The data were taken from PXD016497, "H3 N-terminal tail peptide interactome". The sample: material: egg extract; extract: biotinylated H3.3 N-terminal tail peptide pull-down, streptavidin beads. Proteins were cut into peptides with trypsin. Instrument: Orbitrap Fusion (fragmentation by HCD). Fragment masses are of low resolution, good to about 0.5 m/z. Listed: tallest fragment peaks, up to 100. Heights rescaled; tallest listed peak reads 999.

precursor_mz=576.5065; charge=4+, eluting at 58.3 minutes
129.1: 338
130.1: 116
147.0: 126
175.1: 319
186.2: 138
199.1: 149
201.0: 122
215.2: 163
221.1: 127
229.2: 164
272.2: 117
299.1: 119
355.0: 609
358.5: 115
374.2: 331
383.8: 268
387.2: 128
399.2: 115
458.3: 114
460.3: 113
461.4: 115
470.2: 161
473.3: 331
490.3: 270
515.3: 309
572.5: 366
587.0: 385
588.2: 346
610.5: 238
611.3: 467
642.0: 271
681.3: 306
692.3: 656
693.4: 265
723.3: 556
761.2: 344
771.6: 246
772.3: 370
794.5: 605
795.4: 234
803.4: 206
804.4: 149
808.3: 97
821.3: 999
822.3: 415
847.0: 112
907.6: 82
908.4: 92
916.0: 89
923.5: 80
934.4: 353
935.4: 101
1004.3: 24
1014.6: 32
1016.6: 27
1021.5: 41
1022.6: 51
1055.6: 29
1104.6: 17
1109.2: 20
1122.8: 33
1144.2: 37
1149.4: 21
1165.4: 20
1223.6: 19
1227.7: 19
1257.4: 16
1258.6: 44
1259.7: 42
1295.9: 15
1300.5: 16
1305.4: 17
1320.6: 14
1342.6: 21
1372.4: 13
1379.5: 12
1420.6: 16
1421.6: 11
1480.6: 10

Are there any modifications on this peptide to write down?
No, none to report.

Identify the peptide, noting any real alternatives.
QEECPKSPGKDPSGCEEQQAR (99%)

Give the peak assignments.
{"y1 +R": 175.1, "y3 +QA": 374.2, "y10": 1104.6, "y11²⁺ +D": 610.5, "y17²⁺": 907.6, "b3 +QEE": 387.2, "b4 +C": 490.3, "b5 +P": 587.0, "b6²⁺ +K": 358.5, "b13²⁺": 692.3, "b15²⁺ +GC": 772.3, "b15³⁺": 515.3, "y2-NH3": 229.2, "y19-H2O²⁺": 1014.6}